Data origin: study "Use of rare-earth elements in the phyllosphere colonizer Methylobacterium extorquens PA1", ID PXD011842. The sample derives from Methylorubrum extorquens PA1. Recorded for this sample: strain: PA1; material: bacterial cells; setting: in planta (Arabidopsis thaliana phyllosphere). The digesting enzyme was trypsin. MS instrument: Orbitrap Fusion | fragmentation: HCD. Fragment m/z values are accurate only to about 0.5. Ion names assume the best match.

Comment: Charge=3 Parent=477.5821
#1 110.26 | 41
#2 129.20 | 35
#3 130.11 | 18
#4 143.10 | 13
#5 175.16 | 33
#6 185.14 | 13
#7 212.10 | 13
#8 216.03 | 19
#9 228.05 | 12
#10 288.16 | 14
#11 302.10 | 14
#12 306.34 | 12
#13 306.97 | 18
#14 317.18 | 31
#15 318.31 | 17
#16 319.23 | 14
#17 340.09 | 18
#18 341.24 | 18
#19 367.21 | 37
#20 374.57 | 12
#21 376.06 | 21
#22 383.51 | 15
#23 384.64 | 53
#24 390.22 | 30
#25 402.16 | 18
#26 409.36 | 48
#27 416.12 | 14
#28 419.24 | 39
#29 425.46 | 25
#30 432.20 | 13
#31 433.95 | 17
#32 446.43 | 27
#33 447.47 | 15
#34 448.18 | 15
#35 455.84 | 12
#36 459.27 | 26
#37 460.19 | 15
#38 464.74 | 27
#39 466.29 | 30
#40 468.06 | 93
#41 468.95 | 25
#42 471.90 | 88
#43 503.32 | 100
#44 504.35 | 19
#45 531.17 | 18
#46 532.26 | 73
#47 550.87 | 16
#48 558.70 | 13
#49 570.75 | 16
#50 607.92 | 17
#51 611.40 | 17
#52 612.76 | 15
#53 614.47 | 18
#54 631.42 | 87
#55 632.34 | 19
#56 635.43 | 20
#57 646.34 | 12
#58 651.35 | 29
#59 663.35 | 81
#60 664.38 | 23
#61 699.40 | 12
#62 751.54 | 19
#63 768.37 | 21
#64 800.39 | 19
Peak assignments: immonium H at 110.26; a1 at 129.20; y1 at 175.16; y6^2 at 384.64; y3 at 390.22; b3-NH3 at 402.16; b3 at 419.24; b7-H2O^2 at 455.84; b7^2 at 464.74; parent-H2O^3 at 471.90; y4 at 503.32; y4 M+1 at 504.35; b4 at 532.26; y5 at 631.42; y5 M+1 at 632.34; b5 at 663.35; b5 M+1 at 664.38; y6 at 768.37; b6 at 800.39
Matches: {"RFDLMHQINTR": "secure"}
Formula: C61H99N21O17S
Theoretical neutral mass: 1429.7249 Da
Error: -0.3 ppm
Intensity explained: 47%
Backbone bonds with an ion: 7 of 10
Observed mass: 1429.724 Da
Order taken from the database: R1-D3, N9-T10